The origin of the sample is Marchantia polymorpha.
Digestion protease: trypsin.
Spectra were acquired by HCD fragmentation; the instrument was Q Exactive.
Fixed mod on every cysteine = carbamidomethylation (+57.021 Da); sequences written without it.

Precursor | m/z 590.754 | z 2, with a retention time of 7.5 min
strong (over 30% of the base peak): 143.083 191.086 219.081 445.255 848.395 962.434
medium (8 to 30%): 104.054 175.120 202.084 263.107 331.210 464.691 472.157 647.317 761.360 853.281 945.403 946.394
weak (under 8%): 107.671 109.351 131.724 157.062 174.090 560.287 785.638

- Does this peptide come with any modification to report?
  No reportable modification.

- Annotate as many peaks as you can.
  m/z 175.120: y1
m/z 331.210: y3
m/z 445.255: y4
m/z 560.287: y5
m/z 647.317: y6
m/z 761.360: y7
m/z 848.395: y8
m/z 962.434: y9
m/z 219.081: b2
m/z 945.403: y9-NH3
m/z 191.086: a2
m/z 174.090: int NS-CO
m/z 202.084: int NS
m/z 104.054: immonium M

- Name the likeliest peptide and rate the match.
  SMNSNSDNGVR
Confidence in the match: 99%
Alternative assignments: none

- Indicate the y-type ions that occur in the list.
  y1, y3, y4, y5, y6, y7, y8 and y9.

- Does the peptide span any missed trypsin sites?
  Zero.

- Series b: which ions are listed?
  b2.